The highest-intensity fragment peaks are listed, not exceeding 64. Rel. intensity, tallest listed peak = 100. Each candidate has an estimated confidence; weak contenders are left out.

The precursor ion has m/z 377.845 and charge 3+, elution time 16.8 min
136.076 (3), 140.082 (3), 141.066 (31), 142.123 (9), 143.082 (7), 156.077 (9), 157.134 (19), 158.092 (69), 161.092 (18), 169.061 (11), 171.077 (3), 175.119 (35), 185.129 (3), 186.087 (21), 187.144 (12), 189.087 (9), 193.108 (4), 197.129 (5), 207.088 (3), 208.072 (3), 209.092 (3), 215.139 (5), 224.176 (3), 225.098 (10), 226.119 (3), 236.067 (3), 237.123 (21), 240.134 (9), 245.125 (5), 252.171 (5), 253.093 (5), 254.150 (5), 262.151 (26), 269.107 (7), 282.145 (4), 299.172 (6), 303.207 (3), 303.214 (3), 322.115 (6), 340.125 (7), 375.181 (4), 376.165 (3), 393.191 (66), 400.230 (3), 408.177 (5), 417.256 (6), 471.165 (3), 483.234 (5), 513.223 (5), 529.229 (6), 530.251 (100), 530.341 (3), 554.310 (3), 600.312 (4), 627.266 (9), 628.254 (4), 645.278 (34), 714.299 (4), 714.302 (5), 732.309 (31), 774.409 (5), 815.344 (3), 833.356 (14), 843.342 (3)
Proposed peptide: NAITSN(deam)HMSR, probability 0.99
Modified residues: deamidation on N6
Monoisotopic mass: 1130.5139 Da
Explained intensity: 77%
Cleavages seen: 8 of 9
From protein: Complement factor H (CFH, F6ZQ77)
Organism: Equus caballus
Observed mass: 1130.513 Da
Residues whose order the peaks leave open: N1-A2
What each peak is: 157.134 int(AI-CO) | 158.092 a(2) | 161.092 int(TS-CO) | 169.061 b(2)-NH3 | 171.077 int(TS-H2O) | 175.119 y(1) | 185.129 int(AI) | 186.087 b(2) | 187.144 int(IT-CO) | 189.087 int(TS) | 197.129 int(IT-H2O) | 215.139 int(IT) | 225.098 int(N(deam)H-CO) | 245.125 y(2)-NH3 | 253.093 int(N(deam)H) | 262.151 y(2) | 269.107 int(HM) | 282.145 b(3)-NH3 | 299.172 b(3) | 322.115 int(SN(deam)H-H2O) | 340.125 int(SN(deam)H) | 375.181 y(3)-H2O | 376.165 y(3)-NH3 | 393.191 y(3) | 408.177 y(7)-H2O++ | 471.165 int(SN(deam)HM) | 513.223 y(4)-NH3 | 530.251 y(4) | 627.266 y(5)-H2O | 628.254 y(5)-NH3 | 645.278 y(5) | 714.299 y(6)-H2O | 732.309 y(6) | 815.344 y(7)-H2O | 833.356 y(7)

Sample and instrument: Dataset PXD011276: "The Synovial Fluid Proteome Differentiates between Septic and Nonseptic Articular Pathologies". The sample was obtained from Equus caballus. Sample details: material: synovial fluid; health: osteochondrosis; extract: ProteoMiner low-abundance protein enrichment, on-bead tryptic digest. Protein cleavage by trypsin. Mass spectrometer used: Q Exactive.